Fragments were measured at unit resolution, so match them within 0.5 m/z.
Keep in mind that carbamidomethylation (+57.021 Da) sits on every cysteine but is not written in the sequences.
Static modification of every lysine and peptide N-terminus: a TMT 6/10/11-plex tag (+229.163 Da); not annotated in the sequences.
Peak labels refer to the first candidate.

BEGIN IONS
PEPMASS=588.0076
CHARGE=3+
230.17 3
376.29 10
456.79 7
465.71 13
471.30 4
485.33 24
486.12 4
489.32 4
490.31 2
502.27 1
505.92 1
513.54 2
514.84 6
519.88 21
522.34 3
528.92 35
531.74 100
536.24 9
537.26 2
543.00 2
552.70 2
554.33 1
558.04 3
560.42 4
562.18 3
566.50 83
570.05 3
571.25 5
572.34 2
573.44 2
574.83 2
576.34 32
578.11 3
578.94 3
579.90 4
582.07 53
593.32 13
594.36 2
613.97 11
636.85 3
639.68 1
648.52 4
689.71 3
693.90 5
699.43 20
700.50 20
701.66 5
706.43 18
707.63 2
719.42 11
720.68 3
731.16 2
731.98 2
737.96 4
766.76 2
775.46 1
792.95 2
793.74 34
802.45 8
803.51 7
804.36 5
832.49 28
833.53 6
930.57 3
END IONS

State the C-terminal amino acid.
It is lysine (K).

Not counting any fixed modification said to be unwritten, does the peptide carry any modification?
Modifications to report: none.

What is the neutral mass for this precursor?
1761.001 Da, where the mass equals 3 times (m/z − 1.00728).

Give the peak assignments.
582.07,parent-H2O+++
528.92,b_8++
576.34,b_9-H2O++ or y_3-NH3
832.49,b_6
485.33,b_3 or b_7++
519.88,b_8-H2O++
706.43,y_4
465.71,y_6++
593.32,y_3
719.42,b_5
613.97,b_10++
376.29,y_1
536.24,y_2
833.53,b_6 iso1
693.90,b_11++
648.52,b_4
522.34,y_7++
558.04,y_8++
930.57,y_6
594.36,y_3 iso1
707.63,y_4 iso1
537.26,y_2 iso1

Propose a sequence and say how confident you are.
AALYALHSLGCK
Assignment confidence: 99%

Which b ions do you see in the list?
b4, b5, b6, b8, b10 and b11.

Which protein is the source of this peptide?
Pentafunctional AROM polypeptide (ARO1, P08566), residues 1440 to 1451.

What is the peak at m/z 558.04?
m/z 558.04 corresponds to y_8++, i.e. the last 8 residues (ALHSLGCK), charge 2+.